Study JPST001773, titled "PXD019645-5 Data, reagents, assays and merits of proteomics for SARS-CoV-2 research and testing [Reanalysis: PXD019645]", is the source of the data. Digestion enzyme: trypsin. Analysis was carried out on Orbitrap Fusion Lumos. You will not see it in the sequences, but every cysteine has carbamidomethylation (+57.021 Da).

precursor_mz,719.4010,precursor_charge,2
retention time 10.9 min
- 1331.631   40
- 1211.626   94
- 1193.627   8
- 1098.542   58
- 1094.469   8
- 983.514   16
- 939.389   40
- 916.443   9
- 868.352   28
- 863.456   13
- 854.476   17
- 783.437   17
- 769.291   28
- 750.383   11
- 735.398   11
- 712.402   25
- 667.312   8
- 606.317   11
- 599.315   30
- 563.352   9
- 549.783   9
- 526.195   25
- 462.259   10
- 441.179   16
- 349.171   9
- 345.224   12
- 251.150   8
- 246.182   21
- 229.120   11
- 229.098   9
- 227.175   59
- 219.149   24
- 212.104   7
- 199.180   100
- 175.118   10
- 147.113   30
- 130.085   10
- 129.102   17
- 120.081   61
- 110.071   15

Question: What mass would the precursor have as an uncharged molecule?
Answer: It comes to 1436.787 Da, via (m/z − 1.00728) × 2.

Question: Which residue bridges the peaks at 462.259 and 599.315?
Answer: Gap 137.056: histidine (H), residue mass 137.059.

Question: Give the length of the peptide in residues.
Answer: 13 residues in total.

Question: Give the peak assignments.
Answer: 147.113 y1 +K; 349.171 y3 +SD; 462.259 y4 +L; 599.315 y5 +H; 712.402 y6 +L; 783.437 y7 +A; 854.476 y8 +A; 983.514 y9 +E; 1098.542 y10 +D; 1211.626 y11 +L; 606.317 y11++; 227.175 b2 +II; 129.102 y1-H2O; 130.085 y1-NH3; 1193.627 y11-H2O; 199.180 a2; 229.120 internal LD; 251.150 internal LH; 110.071 imm H

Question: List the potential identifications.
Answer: {"IILDEAALHLSDK": "almost certain"}